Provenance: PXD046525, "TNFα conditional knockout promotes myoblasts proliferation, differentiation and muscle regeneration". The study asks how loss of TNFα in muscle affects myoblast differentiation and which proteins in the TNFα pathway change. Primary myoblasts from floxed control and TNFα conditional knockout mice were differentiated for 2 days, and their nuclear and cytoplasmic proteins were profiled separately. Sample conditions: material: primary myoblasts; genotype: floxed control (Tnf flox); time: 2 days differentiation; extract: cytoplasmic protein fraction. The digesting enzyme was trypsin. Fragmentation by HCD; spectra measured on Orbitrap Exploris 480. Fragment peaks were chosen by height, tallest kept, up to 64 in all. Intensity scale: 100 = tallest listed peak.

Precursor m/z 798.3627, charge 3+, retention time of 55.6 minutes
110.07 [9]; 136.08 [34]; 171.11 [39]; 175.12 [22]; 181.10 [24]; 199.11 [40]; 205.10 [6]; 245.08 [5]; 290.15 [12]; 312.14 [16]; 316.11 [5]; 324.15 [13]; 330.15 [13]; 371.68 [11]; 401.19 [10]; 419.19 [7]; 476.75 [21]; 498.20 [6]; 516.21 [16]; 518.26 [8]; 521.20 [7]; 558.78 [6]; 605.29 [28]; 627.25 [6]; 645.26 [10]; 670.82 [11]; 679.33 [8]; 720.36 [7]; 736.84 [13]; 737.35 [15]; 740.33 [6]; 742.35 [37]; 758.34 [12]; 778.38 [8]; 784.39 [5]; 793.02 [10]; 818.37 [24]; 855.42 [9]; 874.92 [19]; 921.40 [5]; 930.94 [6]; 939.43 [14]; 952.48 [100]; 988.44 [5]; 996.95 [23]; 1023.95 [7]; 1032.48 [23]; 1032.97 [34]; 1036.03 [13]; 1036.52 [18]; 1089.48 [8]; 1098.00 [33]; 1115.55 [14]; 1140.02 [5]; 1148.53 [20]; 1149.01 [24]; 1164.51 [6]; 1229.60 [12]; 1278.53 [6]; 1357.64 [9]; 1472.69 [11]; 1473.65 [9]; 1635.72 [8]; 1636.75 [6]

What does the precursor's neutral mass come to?
Multiplying (m/z − 1.00728) by 3 gives a neutral mass of 2392.066 Da.

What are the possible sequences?
1. PTMADELYDQNYPIHSVEDR: 0.99

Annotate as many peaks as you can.
110.07 [Imm-H], 136.08 [Imm-Y], 171.11 [a2], 175.12 [y1], 181.10 [b2-H2O], 199.11 [b2], 245.08 [internal DE], 290.15 [y2], 312.14 [b3-H2O], 316.11 [internal ADE], 330.15 [b3], 371.68 [y6++], 401.19 [b4], 419.19 [y3], 476.75 [y8++], 498.20 [b5-H2O], 516.21 [b5], 518.26 [y4], 605.29 [y5], 627.25 [b6-H2O], 645.26 [b6], 670.82 [y11-NH3++], 679.33 [y11++], 736.84 [y12++], 737.35 [y12++ 13C], 740.33 [b7-H2O], 742.35 [y6], 758.34 [b7], 818.37 [y13++], 855.42 [y7], 874.92 [y14++], 921.40 [b8], 930.94 [y15-NH3++], 939.43 [y15++], 952.48 [y8], 988.44 [y16-NH3++], 996.95 [y16++], 1023.95 [y17-NH3++], 1032.48 [y17++], 1089.48 [y18-NH3++], 1098.00 [y18++], 1115.55 [y9], 1140.02 [y19-NH3++], 1148.53 [y19++], 1229.60 [y10], 1278.53 [b11], 1357.64 [y11], 1472.69 [y12], 1635.72 [y13]

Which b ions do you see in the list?
b2, b3, b4, b5, b6, b7, b8 and b11.

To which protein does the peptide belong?
Glycine amidinotransferase, mitochondrial (Gatm, Q9D964), residues 216 to 235.

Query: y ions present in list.
y1, y2, y3, y4, y5, y6, y7, y8, y9, y10, y11, y12, y13, y14, y15, y16, y17, y18 and y19.